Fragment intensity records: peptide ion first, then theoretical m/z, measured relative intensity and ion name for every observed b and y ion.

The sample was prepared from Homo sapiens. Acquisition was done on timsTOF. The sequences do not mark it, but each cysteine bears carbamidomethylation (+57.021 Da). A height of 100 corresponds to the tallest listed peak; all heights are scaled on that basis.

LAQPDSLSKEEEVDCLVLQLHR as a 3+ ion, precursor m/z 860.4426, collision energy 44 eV
<p m="313.1870" h="100"/> b3
<p m="1134.0704" h="93"/> y19++
<p m="851.3854" h="82"/> b15++
<p m="519.7975" h="53"/> y8++
<p m="410.2398" h="53"/> b4
<p m="957.4617" h="51"/> b17++
<p m="1134.5751" h="49"/> b20++
<p m="765.4730" h="47"/> y6
<p m="664.3224" h="47"/> b12++
<p m="425.2619" h="46"/> y3
<p m="312.1779" h="43"/> y2
<p m="1028.0306" h="42"/> y17++
<p m="1085.5441" h="42"/> y18++
<p m="1198.0997" h="40"/> y20++
<p m="1198.5950" h="38"/> b11
<p m="666.4045" h="36"/> y5
<p m="884.4565" h="33"/> y14++
<p m="553.3205" h="30"/> y4
<p m="878.5571" h="28"/> y7
<p m="725.3828" h="26"/> b7
<p m="1153.6146" h="24"/> y9
<p m="820.4091" h="22"/> y13++
<p m="1038.5876" h="18"/> y8

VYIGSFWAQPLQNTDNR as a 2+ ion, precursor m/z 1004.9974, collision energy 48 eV
<p m="957.4749" h="100"/> y8
<p m="1156.5706" h="46"/> y10
<p m="433.2445" h="31"/> b4
<p m="1342.6498" h="31"/> y11
<p m="505.2365" h="30"/> y4
<p m="619.2794" h="30"/> y5
<p m="667.3450" h="29"/> b6
<p m="263.1390" h="28"/> b2
<p m="376.2231" h="25"/> b3
<p m="520.2766" h="25"/> b5
<p m="853.4243" h="20"/> b7
<p m="1085.5334" h="18"/> y9
<p m="404.1888" h="18"/> y3
<p m="1576.7502" h="15"/> y13
<p m="1052.5200" h="13"/> b9
<p m="747.3380" h="8"/> y6
<p m="1489.7183" h="5"/> y12

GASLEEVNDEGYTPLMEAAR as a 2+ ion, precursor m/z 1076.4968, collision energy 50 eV
<p m="686.3356" h="100"/> b7
<p m="787.4131" h="80"/> y7
<p m="317.1932" h="68"/> y3
<p m="587.2672" h="61"/> b6
<p m="1044.4480" h="46"/> b10
<p m="1466.6581" h="43"/> y13
<p m="577.2762" h="41"/> y5
<p m="888.4608" h="41"/> y8
<p m="1108.5455" h="40"/> y10
<p m="1565.7264" h="39"/> y14
<p m="800.3785" h="32"/> b8
<p m="1352.6151" h="31"/> y12
<p m="915.4054" h="30"/> b9
<p m="446.2358" h="21"/> y4
<p m="1101.4695" h="19"/> b11
<p m="1051.5240" h="18"/> y9
<p m="1237.5881" h="17"/> y11
<p m="1264.5328" h="8"/> b12